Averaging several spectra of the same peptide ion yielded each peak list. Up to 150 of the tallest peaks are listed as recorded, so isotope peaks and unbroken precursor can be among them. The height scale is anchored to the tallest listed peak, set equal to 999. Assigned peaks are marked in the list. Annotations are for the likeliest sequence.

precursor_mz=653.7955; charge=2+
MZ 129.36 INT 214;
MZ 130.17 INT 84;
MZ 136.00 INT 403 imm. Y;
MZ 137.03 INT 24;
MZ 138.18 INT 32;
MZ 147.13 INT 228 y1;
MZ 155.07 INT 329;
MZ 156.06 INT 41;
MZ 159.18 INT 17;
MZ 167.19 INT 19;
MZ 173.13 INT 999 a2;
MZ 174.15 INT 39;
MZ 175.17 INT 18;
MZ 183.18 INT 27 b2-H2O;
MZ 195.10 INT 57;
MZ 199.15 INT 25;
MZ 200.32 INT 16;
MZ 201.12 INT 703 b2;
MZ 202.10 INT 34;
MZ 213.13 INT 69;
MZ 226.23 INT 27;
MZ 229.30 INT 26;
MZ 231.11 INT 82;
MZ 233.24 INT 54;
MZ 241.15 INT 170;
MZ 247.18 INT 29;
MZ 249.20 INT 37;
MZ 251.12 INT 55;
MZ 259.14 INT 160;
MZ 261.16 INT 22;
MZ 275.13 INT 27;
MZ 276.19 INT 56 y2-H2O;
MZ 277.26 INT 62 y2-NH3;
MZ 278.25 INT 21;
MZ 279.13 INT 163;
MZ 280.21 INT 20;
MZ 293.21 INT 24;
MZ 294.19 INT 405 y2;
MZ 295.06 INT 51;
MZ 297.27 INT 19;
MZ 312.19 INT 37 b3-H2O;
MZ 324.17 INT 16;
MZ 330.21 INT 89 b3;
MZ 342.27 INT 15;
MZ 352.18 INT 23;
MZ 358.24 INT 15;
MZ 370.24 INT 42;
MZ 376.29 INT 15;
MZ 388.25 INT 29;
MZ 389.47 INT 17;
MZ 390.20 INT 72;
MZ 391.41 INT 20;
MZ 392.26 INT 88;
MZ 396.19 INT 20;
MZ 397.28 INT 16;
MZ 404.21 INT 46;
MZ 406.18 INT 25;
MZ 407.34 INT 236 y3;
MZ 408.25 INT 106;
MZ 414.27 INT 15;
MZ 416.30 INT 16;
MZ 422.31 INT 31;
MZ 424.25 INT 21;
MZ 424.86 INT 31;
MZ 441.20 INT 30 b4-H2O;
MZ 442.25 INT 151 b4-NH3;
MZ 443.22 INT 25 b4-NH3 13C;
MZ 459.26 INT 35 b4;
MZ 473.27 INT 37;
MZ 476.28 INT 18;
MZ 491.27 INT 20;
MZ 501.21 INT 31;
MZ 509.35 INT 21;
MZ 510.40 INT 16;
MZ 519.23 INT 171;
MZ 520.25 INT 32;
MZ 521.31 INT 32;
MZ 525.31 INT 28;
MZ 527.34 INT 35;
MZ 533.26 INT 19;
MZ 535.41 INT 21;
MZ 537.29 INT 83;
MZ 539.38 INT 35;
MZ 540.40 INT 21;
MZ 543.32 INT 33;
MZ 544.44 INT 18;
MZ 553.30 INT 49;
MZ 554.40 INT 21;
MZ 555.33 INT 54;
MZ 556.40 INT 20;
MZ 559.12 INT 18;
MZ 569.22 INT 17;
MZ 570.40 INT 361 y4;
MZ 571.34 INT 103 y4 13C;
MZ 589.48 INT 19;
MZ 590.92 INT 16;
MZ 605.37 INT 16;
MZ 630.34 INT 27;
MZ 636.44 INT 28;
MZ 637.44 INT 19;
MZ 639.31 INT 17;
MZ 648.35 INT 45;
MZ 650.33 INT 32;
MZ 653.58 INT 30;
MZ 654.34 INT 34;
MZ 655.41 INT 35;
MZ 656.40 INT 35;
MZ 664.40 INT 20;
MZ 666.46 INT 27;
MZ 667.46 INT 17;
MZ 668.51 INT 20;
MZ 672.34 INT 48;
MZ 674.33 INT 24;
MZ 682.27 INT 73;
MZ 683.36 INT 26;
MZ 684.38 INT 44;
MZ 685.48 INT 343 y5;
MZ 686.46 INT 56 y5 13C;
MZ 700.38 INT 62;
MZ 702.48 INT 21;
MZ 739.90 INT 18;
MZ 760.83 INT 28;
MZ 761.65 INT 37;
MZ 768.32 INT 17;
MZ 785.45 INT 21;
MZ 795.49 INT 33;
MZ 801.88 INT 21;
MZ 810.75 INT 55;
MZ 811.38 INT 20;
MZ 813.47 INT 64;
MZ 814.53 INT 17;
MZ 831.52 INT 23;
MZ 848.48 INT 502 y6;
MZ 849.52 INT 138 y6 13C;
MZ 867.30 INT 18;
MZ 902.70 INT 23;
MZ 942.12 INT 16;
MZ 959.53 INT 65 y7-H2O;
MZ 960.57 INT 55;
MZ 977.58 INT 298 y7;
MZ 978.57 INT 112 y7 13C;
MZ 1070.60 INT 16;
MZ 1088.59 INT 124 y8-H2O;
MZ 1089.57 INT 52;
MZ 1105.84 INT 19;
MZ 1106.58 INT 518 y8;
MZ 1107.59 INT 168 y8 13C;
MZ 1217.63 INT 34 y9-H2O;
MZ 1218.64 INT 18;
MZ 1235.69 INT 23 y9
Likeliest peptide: AEEEYDYLFK (confidence 99%)
Formula: C61H83N11O21; Cleavages seen: 9 of 9

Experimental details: The sample originates from Zea mays. These are HCD spectra. Fragment masses are of low resolution, good to about 0.5 m/z.